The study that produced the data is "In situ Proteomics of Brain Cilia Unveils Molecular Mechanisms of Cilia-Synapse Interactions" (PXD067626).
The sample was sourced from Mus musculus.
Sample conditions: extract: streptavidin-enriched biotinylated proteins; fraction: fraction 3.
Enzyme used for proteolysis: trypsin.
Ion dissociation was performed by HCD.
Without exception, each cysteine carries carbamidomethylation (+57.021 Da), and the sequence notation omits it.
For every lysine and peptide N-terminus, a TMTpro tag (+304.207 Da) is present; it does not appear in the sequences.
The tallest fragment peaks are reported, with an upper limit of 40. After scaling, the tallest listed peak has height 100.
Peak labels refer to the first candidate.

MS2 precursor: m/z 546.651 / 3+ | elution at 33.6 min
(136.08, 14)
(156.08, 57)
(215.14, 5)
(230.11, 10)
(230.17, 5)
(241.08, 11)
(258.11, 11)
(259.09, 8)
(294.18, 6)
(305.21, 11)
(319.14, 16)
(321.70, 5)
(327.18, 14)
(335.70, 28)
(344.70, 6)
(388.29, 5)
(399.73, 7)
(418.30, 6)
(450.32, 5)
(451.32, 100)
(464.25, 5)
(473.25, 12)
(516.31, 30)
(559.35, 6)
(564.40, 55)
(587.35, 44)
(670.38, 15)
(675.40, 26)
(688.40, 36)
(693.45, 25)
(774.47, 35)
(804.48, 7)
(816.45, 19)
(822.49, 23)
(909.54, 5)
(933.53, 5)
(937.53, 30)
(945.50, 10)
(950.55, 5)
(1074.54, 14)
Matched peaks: y_1 451.32 | y_2 564.40 | b_3 587.35 | b_4 688.40 | b_2 516.31 | y_3 693.45 | y_4 822.49 | b_5 816.45 | b_4-H2O 670.38 | b_7 1074.54 | intact tag 305.21 | internal QE 258.11 | internal EE-H2O 241.08 | internal TQ 230.11 | b_6 945.50 | internal EE 259.09 | y_4-H2O 804.48 | a_3 559.35 | y_5 950.55 | y_5-NH3 933.53
Best candidate: PNATQEELK, probability 0.99
Modified residues: only the fixed ones; Elemental formula: C59[13C]14H122N14[15N]4O23; Calculated monoisotopic mass: 1636.9281 Da; Intensity explained: 60%; Protein match: DnaJ homolog subfamily A member 1 (Dnaja1, P63037); Location: 15-23; Residues whose order the peaks leave open: P1-N2